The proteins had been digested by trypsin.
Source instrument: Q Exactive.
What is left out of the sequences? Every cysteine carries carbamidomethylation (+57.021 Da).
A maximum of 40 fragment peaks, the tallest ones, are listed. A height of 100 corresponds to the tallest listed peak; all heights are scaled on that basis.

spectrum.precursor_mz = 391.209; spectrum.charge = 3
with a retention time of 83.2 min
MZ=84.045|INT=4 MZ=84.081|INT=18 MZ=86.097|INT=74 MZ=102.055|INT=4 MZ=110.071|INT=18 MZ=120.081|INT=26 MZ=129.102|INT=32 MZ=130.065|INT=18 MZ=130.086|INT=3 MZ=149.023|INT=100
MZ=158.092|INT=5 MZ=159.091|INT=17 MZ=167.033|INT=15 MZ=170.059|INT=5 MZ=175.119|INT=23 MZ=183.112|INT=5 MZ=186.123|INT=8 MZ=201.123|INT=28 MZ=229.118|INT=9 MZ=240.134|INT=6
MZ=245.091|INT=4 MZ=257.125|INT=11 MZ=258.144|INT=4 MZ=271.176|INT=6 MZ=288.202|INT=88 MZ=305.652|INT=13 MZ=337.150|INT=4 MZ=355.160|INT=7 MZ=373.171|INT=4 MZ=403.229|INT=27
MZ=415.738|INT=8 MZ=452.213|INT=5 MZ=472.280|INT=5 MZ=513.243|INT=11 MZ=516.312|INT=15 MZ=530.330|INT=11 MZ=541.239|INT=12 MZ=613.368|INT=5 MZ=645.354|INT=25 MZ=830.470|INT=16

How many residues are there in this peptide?
Its length is 9 residues.

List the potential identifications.
EKDWPLDIR [0.99]

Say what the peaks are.
ion	m/z
y(1)	175.119
y(2)	288.202
y(3)	403.229
y(4)	516.312
y(5)	613.368
b(2)	258.144
b(3)	373.171
y(1)-NH3	158.092
y(2)-NH3	271.176
b(2)-H2O	240.134
b(3)-H2O	355.160
b(4)-H2O	541.239
a(1)	102.055
internal LD-CO	201.123
internal LD	229.118
imm(E-H2O)	84.045
imm(K-NH3)	84.081
imm(L/I)	86.097
imm(W)	159.091

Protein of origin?
Aconitate hydratase, mitochondrial (MEDL_32490, A0A8S3SJQ9), residues 297 to 305.

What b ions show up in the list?
b2 and b3.